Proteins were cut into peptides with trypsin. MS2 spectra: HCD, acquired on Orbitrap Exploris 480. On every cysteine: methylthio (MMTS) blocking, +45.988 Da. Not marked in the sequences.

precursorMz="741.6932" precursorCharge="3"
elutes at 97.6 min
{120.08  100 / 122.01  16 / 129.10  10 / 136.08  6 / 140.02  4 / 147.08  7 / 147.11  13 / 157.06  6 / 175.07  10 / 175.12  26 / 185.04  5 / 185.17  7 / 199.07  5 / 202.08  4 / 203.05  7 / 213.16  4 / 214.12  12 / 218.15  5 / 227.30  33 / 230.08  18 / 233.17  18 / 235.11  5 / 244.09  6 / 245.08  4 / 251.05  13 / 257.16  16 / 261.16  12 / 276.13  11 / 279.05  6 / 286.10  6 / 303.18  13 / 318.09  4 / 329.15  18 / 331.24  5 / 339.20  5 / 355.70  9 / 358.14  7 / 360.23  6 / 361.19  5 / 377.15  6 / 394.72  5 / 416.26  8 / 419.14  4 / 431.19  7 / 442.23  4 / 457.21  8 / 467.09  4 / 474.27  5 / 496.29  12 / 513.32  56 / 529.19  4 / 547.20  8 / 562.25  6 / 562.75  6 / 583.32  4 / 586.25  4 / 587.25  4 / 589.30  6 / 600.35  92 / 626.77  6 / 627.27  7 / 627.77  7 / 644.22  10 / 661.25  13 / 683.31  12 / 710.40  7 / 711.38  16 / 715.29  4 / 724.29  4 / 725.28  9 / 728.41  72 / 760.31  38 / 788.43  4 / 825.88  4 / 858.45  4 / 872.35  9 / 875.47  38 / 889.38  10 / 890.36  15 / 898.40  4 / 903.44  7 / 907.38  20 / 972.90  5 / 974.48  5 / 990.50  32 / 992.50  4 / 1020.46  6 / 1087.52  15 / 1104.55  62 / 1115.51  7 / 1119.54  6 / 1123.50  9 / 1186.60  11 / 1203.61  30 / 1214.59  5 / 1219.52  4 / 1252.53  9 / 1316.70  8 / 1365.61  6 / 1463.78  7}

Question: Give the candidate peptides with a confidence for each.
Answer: SSEDQNVFIVNDFQSPLQR
Probability correct: 0.99
Close rivals: none close

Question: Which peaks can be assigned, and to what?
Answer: 175.12 -> y1, 303.18 -> y2, 416.26 -> y3, 513.32 -> y4, 257.16 -> y4++, 600.35 -> y5, 728.41 -> y6, 875.47 -> y7, 990.50 -> y8, 1104.55 -> y9, 1203.61 -> y10, 1316.70 -> y11, 1463.78 -> y12, 175.07 -> b2, 419.14 -> b4, 547.20 -> b5, 661.25 -> b6, 760.31 -> b7, 907.38 -> b8, 1020.46 -> b9, 1119.54 -> b10, 496.29 -> y4-NH3, 583.32 -> y5-NH3, 710.40 -> y6-H2O, 711.38 -> y6-NH3, 355.70 -> y6-H2O++, 858.45 -> y7-NH3, 1087.52 -> y9-NH3, 1186.60 -> y10-NH3, 157.06 -> b2-H2O, 286.10 -> b3-H2O, 529.19 -> b5-H2O, 644.22 -> b6-NH3, 889.38 -> b8-H2O, 890.36 -> b8-NH3, 147.08 -> a2, 185.17 -> int(IV-CO), 202.08 -> int(ND-CO), 213.16 -> int(IV), 214.12 -> int(NV), 230.08 -> int(ND), 233.17 -> int(FI-CO), 244.09 -> int(DQ), 245.08 -> int(ED), 261.16 -> int(FI), 276.13 -> int(FQ), 329.15 -> int(VND), 339.20 -> int(PLQ), 358.14 -> int(DQN), 360.23 -> int(VFI), 361.19 -> int(NVF), 377.15 -> int(NDF), 442.23 -> int(IVND), 457.21 -> int(DQNV), 474.27 -> int(NVFI), 120.08 -> imm. F

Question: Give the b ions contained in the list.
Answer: b2, b4, b5, b6, b7, b8, b9 and b10.

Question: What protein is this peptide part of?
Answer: TBC1 domain family member 15 (At5g52580, F4KG91), residues 164 to 182; number of other genes with the same peptide: 3.

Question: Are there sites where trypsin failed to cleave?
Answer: Count: 0.

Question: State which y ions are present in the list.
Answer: y1, y2, y3, y4, y5, y6, y7, y8, y9, y10, y11 and y12.